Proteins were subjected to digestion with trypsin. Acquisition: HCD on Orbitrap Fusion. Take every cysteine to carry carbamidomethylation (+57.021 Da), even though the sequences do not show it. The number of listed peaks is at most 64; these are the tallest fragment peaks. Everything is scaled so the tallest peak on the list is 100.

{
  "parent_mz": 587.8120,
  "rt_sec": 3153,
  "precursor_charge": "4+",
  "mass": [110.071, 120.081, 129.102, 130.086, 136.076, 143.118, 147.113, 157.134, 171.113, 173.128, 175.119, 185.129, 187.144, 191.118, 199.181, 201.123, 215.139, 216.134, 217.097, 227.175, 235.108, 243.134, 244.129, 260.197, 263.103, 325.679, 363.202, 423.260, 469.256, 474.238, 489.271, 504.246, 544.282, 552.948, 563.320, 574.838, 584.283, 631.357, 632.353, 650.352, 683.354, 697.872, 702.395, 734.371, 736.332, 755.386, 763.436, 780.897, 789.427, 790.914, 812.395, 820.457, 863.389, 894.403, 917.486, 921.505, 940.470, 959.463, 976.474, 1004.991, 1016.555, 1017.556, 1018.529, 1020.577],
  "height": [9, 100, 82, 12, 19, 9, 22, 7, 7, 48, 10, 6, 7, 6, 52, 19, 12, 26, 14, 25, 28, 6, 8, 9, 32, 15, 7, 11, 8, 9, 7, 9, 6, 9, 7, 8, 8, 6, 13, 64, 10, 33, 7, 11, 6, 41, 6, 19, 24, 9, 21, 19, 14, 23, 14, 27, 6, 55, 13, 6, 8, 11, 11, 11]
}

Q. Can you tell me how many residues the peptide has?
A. It contains 20 residues.

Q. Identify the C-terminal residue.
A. That is lysine (K).

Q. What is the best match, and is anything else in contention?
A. LLLEGDREYIQTQSAYHALK
Est. probability: 99%

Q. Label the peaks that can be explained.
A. {"110.071": "immonium H", "129.102": "y1-H2O", "130.086": "y1-NH3", "136.076": "immonium Y", "147.113": "y1", "199.181": "a2", "227.175": "b2", "260.197": "y2", "631.357": "y5", "702.395": "y6", "789.427": "y7", "917.486": "y8", "940.470": "y16^2", "1004.991": "y17^2", "1018.529": "y9"}